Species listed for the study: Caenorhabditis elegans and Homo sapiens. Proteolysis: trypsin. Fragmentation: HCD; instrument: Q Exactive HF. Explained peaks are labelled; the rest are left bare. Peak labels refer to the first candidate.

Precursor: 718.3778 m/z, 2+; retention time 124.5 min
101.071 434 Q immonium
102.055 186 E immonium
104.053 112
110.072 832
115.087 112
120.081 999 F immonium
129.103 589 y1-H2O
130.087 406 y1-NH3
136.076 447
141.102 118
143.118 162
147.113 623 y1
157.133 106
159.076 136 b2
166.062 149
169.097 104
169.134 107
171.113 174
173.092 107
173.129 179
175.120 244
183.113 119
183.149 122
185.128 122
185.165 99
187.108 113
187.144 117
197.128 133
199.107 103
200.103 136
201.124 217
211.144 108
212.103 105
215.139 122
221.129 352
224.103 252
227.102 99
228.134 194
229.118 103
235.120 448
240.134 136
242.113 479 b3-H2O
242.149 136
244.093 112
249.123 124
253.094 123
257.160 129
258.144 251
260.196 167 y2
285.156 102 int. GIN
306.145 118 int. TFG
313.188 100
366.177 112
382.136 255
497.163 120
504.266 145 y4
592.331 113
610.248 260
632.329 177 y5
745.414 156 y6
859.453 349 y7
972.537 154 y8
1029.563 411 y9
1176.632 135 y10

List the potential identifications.
GTTFGINIQDEIK
ID confidence: firm, 99%

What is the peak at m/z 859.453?
Peak at m/z 859.453, assigned y7: the last 7 residues (NIQDEIK), charge 1+.

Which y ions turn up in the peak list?
y1, y2, y4, y5, y6, y7, y8, y9 and y10.

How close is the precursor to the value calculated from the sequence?
The m/z calculates to 718.3750, so the error is +3.9 ppm.